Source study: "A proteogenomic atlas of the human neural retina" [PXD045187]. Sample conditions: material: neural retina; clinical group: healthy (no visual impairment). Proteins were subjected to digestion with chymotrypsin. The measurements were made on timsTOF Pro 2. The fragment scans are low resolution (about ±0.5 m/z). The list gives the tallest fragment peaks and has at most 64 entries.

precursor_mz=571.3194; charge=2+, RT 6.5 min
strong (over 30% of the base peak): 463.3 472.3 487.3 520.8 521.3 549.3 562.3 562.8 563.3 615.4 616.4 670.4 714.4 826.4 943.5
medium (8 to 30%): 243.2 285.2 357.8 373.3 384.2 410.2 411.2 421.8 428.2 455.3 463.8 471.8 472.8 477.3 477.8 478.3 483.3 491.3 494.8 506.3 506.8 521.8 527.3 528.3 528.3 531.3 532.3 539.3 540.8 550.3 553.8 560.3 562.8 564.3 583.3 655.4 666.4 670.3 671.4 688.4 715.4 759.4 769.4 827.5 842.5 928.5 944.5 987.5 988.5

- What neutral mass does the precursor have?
  The neutral mass is 1140.624 Da, from (m/z − 1.00728) × 2.

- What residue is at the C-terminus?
  Threonine [T].

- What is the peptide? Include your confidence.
  TPTQVKNRPT
Confidence in the match: firm, 99%

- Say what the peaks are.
  y6^2 357.8
y3 373.3
b4-H2O 410.2
y7^2 421.8
b4 428.2
b8^2 or y8-H2O^2 463.3
y8^2 472.3
y4 487.3
y9^2 520.8
b5 527.3
precursor-H2O^2 562.3
y5 615.4
y5+i 616.4
b6 655.4
y6 714.4
y6+i 715.4
b7 769.4
y7 842.5
y8 943.5
y8+i 944.5

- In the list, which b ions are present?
  b4, b5, b6 and b7.

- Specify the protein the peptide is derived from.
  Phosphatidylethanolamine-binding protein 1 (PEBP1, P30086), residues 42 to 51.

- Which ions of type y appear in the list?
  y3, y4, y5, y6, y7, y8 and y9.

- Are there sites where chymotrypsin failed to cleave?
  Zero missed sites.